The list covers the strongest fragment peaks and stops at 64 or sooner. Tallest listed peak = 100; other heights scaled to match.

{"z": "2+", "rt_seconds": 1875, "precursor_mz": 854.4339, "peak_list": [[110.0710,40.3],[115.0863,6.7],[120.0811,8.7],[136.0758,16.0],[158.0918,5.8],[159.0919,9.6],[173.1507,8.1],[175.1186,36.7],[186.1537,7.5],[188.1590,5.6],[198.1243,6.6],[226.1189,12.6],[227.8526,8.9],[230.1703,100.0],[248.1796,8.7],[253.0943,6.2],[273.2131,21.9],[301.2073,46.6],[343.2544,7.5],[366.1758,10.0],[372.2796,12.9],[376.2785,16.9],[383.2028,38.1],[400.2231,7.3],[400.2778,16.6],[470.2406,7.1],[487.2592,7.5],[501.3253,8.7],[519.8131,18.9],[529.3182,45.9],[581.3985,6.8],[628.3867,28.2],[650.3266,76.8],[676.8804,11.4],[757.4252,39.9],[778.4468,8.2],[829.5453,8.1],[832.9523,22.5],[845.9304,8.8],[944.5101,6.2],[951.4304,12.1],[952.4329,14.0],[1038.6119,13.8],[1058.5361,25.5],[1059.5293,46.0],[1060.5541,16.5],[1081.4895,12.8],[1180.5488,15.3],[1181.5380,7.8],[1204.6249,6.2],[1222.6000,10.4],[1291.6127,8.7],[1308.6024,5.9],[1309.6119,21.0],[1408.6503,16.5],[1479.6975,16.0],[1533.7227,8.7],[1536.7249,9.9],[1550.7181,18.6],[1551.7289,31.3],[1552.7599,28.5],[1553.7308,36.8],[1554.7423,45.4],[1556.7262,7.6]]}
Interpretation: [TMT6plex]-AVEVEWDYSPQR
Posterior probability: 99%
Could also be: -
Modifications: a TMT 6/10/11-plex tag on the N-terminus
Monoisotopic mass: 1706.8467 Da
Bonds covered: 8 of 11
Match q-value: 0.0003
Organism: Homo sapiens
Specificity: one end was not made by the enzyme
Peaks accounted for:
175.1186 → y1
487.2592 → y4
650.3266 → y5
951.4304 → y7
301.2073 → b1
400.2778 → b2
529.3182 → b3
628.3867 → b4
757.4252 → b5
1058.5361 → b7
158.0918 → y1-NH3
383.2028 → y3-NH3
470.2406 → y4-NH3
273.2131 → a1
372.2796 → a2
501.3253 → a3
198.1243 → internal PQ-CO
226.1189 → internal PQ
136.0758 → Imm-Y
159.0919 → Imm-W
230.1703 → intact tag
952.4329 → y7 13C

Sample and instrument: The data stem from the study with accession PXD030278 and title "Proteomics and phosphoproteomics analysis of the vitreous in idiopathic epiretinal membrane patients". The sample originates from Homo sapiens. Vitreous lysed with protease and phosphatase inhibitors, acetone-precipitated, trypsin-digested, TMT-labelled, high-pH RP fractionated into 9 fractions, IMAC phosphopeptide enrichment; nanoLC-MS/MS on Orbitrap Exploris 480 with FAIMS, DDA HCD. Recorded for this sample: material: vitreous humor. Digestion was done with trypsin. Acquisition details: instrument Orbitrap Exploris 480, fragmentation HCD.